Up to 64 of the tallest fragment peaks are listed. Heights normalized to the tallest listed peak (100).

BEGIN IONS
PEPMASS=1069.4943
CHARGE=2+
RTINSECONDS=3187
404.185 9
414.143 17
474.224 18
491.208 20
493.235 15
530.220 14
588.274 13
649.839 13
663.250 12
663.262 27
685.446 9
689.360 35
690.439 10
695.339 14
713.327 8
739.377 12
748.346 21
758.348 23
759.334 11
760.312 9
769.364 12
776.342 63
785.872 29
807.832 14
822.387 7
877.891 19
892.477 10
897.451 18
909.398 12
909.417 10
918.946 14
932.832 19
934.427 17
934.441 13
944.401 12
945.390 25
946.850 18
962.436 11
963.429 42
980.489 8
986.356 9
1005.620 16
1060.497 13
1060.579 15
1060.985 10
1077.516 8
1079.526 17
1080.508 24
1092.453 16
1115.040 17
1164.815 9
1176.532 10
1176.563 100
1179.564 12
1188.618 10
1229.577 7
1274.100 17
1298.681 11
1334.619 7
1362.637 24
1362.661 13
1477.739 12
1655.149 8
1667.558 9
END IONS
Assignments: 404.185 is b4, 491.208 is b5, 530.220 is b6-H2O, 588.274 is y5, 663.262 is b7, 748.346 is a8, 776.342 is b8, 822.387 is y7, 909.398 is y8, 909.417 is y17-H2O²⁺, 934.427 is a9, 944.401 is b9-H2O, 962.436 is b9, 1060.497 is parent-H2O²⁺, 1060.985 is parent-NH3²⁺, 1079.526 is y10, 1176.563 is y11, 1229.577 is b12, 1362.637 is y12
Interpretation: [+57.0215]-SSATSGDIWPGLSAYDNSPR
Estimated confidence: very weak, 35%
Competing matches: anything else (moderate, 65%)

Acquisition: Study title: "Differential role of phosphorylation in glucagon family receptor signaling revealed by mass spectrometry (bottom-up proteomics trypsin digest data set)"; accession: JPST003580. Sample: Homo sapiens. Protease used: trypsin.